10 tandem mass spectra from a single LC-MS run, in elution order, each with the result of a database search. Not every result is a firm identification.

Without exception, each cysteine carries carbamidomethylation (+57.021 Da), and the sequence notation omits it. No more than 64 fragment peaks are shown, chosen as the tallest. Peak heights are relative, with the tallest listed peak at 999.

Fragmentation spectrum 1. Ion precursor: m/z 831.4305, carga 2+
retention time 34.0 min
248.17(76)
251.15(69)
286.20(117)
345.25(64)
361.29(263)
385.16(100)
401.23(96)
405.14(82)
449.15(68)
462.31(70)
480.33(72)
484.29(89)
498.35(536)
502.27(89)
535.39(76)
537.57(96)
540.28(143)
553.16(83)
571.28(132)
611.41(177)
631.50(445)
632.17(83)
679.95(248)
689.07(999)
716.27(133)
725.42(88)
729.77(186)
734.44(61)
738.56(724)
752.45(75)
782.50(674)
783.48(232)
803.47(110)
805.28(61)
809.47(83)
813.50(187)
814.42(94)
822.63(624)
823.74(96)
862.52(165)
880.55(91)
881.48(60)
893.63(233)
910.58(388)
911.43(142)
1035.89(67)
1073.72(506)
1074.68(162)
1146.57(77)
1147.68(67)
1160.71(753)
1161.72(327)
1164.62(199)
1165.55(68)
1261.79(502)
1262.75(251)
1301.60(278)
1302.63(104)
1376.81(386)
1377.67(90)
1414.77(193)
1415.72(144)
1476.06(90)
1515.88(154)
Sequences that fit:
#1 SVVN[Deamidated]TSYQGNIHLTK - 99%
Formula: C72H116N20O25
Assignments:
- 689.07: y12++
- 1160.71: y10
- 738.56: y13++
- 782.50: y7
- 822.63: precursor-H2O++
- 498.35: y4
- 1073.72: y9
- 1261.79: y11
- 631.50: y11++
- 910.58: y8
- 1376.81: y12
- 1161.72: y10 iso1
- 1301.60: b12
- 361.29: y3
- 1262.75: y11 iso1
- 679.95: y12-H2O++
- 893.63: y8-NH3
- 783.48: y7 iso1
- 1164.62: b11
- 1414.77: b13
- 611.41: y5
- 862.52: b8-H2O
- 1074.68: y9 iso1
- 1515.88: b14
- 1415.72: b13 iso1
- 911.43: y8 iso1
- 571.28: b6-H2O
- 286.20: b3
- 1302.63: b12 iso1
- 401.23: b4
- 537.57: y9++
- 880.55: b8
- 1377.67: y12 iso1
- 484.29: b5-H2O
- 502.27: b5
- 725.42: y6
- 1146.57: b11-H2O
- 248.17: y2
- 752.45: b7
- 480.33: y4-H2O
- 1165.55: b11 iso1
- 734.44: b7-H2O
- 881.48: b8 iso1

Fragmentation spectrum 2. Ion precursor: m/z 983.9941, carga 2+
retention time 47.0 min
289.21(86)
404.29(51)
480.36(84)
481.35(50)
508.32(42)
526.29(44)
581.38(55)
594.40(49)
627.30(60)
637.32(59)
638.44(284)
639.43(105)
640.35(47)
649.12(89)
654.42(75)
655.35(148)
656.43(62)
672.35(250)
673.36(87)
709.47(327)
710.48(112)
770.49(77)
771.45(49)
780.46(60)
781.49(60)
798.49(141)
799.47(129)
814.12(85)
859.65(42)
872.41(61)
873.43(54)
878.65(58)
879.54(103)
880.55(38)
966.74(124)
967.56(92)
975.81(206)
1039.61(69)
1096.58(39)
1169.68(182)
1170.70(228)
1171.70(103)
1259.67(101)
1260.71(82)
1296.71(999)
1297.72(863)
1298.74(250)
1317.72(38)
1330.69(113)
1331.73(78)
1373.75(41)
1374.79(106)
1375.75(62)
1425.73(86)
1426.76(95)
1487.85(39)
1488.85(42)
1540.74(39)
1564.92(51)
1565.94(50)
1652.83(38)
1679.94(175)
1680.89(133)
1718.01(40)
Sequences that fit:
#1 LHTELGFPTVTMHVN[Deamidated]NR - 80%
#2 LHTELGFPTVTMHVNN[Deamidated]R - 15%
The doubt is over which residue is modified.
Assignments (best match):
- 975.81: precursor-NH3++
- 1169.68: y10
- 798.49: b7
- 289.21: y2
- 770.49: a7
- 872.41: y7
- 780.46: b7-H2O
- 404.29: y3
- 594.40: b5
- 1373.75: y12

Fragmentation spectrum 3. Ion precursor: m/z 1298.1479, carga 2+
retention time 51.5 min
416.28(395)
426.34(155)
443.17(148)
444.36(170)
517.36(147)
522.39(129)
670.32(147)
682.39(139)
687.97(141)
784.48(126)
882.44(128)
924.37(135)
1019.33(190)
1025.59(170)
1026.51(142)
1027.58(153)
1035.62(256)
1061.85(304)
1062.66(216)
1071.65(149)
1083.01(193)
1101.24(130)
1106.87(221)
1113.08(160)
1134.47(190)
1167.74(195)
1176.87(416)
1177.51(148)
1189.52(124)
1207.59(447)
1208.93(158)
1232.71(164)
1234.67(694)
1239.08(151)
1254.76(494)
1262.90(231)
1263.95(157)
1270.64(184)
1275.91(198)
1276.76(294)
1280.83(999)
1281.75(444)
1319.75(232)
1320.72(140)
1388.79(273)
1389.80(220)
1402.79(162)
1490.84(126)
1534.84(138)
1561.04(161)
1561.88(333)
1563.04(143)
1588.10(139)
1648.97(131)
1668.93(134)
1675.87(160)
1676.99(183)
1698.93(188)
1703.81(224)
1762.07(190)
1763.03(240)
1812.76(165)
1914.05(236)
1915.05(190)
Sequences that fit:
#1 ASTATLHTN[Deamidated]HGDITLNLFEDQAPK - 75%
Assignments:
- 1207.59: b12
- 1176.87: b22++
- 1061.85: y9
- 1388.79: y12
- 1035.62: b10
- 1763.03: b17 iso1
- 1914.05: y17
- 1262.90: y23++
- 1389.80: y12 iso1
- 1062.66: y9 iso1
- 1275.91: y11
- 1915.05: y17 iso1
- 1762.07: b17
- 1812.76: y16
- 1561.04: y14
- 426.34: y4-NH3
- 443.17: y4
- 517.36: a6
- 670.32: y6-NH3
- 682.39: b7
- 1534.84: b15
- 1648.97: b16
- 1189.52: b12-H2O

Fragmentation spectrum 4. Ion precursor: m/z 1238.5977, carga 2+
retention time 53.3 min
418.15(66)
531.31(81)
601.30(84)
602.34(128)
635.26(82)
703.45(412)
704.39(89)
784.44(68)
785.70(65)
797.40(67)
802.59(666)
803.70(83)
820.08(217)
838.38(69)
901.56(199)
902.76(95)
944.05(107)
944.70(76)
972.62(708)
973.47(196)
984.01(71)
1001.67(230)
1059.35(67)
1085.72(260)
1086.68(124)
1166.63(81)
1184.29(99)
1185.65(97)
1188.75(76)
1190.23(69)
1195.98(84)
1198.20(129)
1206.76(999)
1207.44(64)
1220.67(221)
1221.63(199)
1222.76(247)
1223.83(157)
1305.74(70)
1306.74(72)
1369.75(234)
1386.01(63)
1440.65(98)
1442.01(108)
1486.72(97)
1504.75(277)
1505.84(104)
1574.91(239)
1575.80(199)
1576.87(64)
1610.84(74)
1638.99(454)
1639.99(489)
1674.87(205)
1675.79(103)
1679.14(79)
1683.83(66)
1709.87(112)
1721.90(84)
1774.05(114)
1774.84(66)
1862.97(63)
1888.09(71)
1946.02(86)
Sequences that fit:
#1 GQSSN[Deamidated]DTFPTAM[Oxidation]HIAVVTAINER - 80%
#2 GQ[Deamidated]SSNDTFPTAM[Oxidation]HIAVVTAINER - 15%
The doubt is over which residue is modified.
Organism: Cutibacterium granulosum
Assignments (best match):
- 972.62: y9
- 802.59: y7
- 1639.99: y15 iso1
- 1638.99: y15
- 703.45: y6
- 1504.75: b14
- 1085.72: y10
- 1222.76: y11
- 1369.75: y12
- 1001.67: y18++
- 820.08: y15++
- 1674.87: b16
- 901.56: y8
- 1575.80: b15
- 973.47: y9 iso1
- 1223.83: y11 iso1
- 602.34: y5
- 1086.68: y10 iso1
- 944.05: y17++
- 1505.84: b14 iso1
- 1675.79: b16 iso1
- 1486.72: b14-H2O
- 902.76: y8 iso1
- 704.39: y6 iso1
- 1946.02: b19
- 803.70: y7 iso1
- 531.31: y4
- 838.38: b8
- 784.44: y7-H2O
- 1059.35: y19++
- 418.15: y3
- 1576.87: b15 iso1

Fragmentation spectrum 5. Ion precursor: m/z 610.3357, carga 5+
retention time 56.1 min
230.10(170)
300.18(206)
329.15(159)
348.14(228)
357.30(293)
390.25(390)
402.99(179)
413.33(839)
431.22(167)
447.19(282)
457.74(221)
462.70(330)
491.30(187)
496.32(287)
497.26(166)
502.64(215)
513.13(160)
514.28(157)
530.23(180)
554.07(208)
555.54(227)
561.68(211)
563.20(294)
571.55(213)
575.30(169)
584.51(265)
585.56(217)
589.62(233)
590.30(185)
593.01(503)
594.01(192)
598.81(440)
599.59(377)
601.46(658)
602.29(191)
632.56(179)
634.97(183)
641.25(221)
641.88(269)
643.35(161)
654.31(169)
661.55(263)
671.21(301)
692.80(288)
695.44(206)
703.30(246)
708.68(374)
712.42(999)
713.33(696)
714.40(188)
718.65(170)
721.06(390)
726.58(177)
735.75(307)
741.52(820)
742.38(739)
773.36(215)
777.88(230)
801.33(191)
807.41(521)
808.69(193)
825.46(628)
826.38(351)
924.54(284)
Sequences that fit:
#1 LGASGVNLLVNSGTVAGQ[Deamidated]SVDHLHVHVIPR - 20%
#2 LGASGVNLLVN[Deamidated]SGTVAGQSVDHLHVHVIPR - 20%
The doubt is over which residue is modified.
Assignments (best match):
- 712.42: b8
- 825.46: b9
- 826.38: b9 iso1
- 924.54: b10
- 661.55: y11++
- 329.15: b4

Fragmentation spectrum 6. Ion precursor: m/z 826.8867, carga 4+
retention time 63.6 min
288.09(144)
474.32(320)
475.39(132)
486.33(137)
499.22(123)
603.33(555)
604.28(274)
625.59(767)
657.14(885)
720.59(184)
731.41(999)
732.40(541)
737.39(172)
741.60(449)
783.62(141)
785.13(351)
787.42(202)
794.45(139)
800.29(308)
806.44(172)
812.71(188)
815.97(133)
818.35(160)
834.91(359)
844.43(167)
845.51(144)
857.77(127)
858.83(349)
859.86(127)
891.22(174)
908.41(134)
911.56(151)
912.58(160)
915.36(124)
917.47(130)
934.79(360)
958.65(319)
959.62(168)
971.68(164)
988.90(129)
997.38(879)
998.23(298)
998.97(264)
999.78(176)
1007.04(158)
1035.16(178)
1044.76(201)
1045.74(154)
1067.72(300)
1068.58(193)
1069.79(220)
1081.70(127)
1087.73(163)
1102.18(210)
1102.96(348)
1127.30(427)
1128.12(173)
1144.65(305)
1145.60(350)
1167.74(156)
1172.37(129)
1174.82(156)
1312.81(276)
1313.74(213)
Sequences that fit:
#1 SRRPVYLDMMPPCN[Deamidated]GGCPAGENIQEWLR - 50%
#2 SRRPVYLDMMPPCNGGCPAGEN[Deamidated]IQEWLR - 15%
#3 SRRPVYLDMMPPCNGGCPAGENIQ[Deamidated]EWLR - 10%
#4 SR[Deamidated]RPVYLDMMPPCNGGCPAGENIQEWLR - 5%
The doubt is over which residue is modified.
Assignments (best match):
- 731.41: y5
- 657.14: y11++
- 997.38: b17++
- 625.59: b10++
- 603.33: y4
- 732.40: y5 iso1
- 858.83: b23+++
- 474.32: y3
- 958.65: y7
- 1144.65: y9
- 1312.81: y11
- 604.28: y4 iso1
- 1313.74: y11 iso1
- 844.43: y6
- 1087.73: y8
- 475.39: y3 iso1

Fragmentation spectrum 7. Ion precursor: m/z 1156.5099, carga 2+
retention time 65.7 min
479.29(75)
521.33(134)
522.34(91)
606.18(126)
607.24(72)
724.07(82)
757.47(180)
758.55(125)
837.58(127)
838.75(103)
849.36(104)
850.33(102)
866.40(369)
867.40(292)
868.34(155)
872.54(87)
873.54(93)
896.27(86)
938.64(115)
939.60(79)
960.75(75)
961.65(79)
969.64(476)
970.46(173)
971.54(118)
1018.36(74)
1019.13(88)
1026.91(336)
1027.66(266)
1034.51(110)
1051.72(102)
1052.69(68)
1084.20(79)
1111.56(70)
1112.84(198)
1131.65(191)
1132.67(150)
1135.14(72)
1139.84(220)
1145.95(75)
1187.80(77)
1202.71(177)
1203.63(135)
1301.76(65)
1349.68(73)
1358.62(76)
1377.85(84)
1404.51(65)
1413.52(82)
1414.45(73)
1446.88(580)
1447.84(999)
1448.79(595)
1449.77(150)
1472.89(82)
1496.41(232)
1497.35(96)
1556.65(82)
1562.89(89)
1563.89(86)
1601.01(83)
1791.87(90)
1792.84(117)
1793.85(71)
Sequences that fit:
#1 MENFN[Deamidated]NDPFACVDHVGFAVK - 55%
#2 MENFNN[Deamidated]DPFACVDHVGFAVK - 30%
#3 MEN[Deamidated]FNNDPFACVDHVGFAVK - 10%
The doubt is over which residue is modified.
Organism: Cutibacterium granulosum
Assignments (best match):
- 1446.88: y13
- 969.64: y17++
- 866.40: b7
- 1026.91: y18++
- 1131.65: y10
- 757.47: y7
- 1202.71: y11
- 1132.67: y10 iso1
- 1203.63: y11 iso1
- 521.33: y5
- 1792.84: b15 iso1
- 849.36: b7-NH3
- 1791.87: b15
- 872.54: y8
- 724.07: y13++
- 960.75: y17-H2O++
- 1349.68: y12

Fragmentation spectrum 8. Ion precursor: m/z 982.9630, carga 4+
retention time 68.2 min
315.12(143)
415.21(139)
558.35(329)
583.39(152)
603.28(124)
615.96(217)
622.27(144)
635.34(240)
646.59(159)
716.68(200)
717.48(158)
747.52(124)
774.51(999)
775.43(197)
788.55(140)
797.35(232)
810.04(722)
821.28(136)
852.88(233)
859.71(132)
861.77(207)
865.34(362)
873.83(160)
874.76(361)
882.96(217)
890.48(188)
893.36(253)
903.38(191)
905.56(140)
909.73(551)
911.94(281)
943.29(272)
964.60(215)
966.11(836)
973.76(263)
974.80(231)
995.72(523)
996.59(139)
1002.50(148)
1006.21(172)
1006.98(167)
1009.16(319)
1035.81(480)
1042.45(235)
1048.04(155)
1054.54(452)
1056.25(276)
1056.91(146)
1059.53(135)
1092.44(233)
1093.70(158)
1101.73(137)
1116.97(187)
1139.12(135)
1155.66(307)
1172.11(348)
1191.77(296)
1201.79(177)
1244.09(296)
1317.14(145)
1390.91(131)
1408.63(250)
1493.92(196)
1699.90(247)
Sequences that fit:
#1 VTDVVDYLTADEEDRYIIAQAN[Deamidated]ASLTDEGHFANDR selected as M+1 - 85%
Formula: C168H255N45O64 | Organism: Cutibacterium granulosum
Assignments:
- 774.51: y14++ or b7-H2O
- 966.11: y18++
- 810.04: y15++
- 909.73: y17++
- 1172.11: y31+++
- 1155.66: b20++
- 1056.25: b18++
- 943.29: b16++
- 1042.45: y9-H2O
- 861.77: b15++
- 873.83: y16++
- 622.27: y5
- 905.56: b8
- 788.55: y21+++
- 415.21: b4
- 1139.12: y30+++
- 1059.53: b10-H2O

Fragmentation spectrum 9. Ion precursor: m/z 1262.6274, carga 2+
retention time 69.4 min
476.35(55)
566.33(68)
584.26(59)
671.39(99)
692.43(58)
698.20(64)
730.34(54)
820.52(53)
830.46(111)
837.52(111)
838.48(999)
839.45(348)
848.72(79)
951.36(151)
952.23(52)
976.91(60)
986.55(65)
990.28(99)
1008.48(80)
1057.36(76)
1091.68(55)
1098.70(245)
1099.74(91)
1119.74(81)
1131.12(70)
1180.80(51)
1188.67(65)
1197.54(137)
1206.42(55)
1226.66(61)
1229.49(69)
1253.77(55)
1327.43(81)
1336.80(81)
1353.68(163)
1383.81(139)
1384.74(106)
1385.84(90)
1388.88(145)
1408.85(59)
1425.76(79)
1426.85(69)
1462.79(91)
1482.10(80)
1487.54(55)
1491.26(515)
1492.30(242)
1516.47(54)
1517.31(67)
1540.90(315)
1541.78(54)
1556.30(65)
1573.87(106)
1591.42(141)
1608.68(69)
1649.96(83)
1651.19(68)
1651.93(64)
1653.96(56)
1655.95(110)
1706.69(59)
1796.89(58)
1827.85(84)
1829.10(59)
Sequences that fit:
#1 EAIAAAGITADDLDVFIPHQAN[Deamidated]DR - 65%
#2 EAIAAAGITADDLDVFIPHQ[Deamidated]ANDR - 20%
The doubt is over which residue is modified.
Assignments (best match):
- 838.48: y7
- 839.45: y7 iso1
- 1540.90: y13
- 1098.70: y9
- 951.36: y8
- 1197.54: y10
- 1655.95: y14
- 1573.87: b16
- 1827.85: y16
- 1425.76: y12
- 566.33: b7-H2O
- 584.26: b7
- 476.35: y4
- 1253.77: precursor-H2O++
- 1541.78: y13 iso1
- 820.52: y7-H2O
- 952.23: y8 iso1
- 1180.80: y10-NH3

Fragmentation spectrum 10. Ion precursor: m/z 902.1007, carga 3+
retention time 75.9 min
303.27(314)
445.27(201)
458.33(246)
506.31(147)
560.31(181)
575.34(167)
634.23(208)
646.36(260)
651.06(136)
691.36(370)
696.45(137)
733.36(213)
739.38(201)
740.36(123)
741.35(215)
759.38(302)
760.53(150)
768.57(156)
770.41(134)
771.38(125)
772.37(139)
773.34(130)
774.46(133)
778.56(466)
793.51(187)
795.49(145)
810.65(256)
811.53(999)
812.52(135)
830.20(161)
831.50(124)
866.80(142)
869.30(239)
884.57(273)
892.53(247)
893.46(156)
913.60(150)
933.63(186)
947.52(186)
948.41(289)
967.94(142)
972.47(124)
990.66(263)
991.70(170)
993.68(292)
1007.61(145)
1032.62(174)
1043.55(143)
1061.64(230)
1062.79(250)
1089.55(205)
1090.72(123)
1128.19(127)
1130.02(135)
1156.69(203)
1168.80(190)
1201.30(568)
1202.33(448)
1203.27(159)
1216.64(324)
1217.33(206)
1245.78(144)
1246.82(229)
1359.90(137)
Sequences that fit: none found

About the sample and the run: The biological material was derived from Cutibacterium granulosum DSM 20700. Proteolysis: trypsin. Spectra were acquired by CID fragmentation; the instrument was Orbitrap Fusion Lumos. Low-resolution MS/MS; allow 0.5 m/z on fragment masses.